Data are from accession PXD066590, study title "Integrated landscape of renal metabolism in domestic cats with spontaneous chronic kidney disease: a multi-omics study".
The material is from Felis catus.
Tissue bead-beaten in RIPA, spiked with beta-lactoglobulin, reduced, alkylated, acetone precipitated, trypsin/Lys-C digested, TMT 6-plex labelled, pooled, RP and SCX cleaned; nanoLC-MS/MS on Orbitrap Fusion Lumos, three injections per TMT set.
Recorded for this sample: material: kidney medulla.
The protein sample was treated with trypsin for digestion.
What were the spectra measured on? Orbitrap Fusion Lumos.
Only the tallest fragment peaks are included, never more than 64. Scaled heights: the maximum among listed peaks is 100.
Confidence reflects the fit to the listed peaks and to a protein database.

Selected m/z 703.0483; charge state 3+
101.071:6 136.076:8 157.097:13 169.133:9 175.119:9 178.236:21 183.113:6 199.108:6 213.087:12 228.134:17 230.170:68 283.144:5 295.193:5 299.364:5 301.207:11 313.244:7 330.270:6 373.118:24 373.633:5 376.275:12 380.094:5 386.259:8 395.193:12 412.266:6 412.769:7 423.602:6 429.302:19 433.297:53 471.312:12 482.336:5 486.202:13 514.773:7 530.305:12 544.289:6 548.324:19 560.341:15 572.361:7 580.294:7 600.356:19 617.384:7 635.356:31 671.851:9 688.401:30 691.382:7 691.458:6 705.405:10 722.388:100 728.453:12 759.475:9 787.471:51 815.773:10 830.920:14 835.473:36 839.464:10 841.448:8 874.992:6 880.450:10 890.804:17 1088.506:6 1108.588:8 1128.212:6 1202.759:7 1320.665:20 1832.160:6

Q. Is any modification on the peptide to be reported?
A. Yes. Mods: a TMT 6/10/11-plex tag on K6, carbamidomethylation on C9 and a TMT 6/10/11-plex tag on K16.

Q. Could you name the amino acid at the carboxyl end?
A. Lysine [K].

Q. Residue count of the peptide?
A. Residue count: 16.

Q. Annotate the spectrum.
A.
376.275 y1 +K(tmt)
433.297 y2 +G
548.324 y3 +D
635.356 y4 +S
722.388 y5 +S
835.473 y6 +I
1108.588 y8 +C(cam)I
1320.665 y10 +PD
839.464 y11++ +K(tmt)
874.992 y12++ +A
157.097 b2 +VG
228.134 b3 +A
787.471 b6 +MAK(tmt)
580.294 b9++ +PDC(cam)
759.475 a6
213.087 internal-PD
373.118 internal-PDC(cam)
429.302 internal-AK(tmt)
486.202 internal-PDC(cam)I
560.341 internal-MAK(tmt)
230.170 cleaved tag

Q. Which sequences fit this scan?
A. VGAMAK(tmt)PDC(cam)IISSDGK(tmt) 99%

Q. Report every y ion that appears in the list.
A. y1, y2, y3, y4, y5, y6, y8, y10, y11 and y12.

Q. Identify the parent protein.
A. Fatty acid binding protein 5 (A0ABI7W789), residues 230 to 245; it is shared, with other genes numbering 7.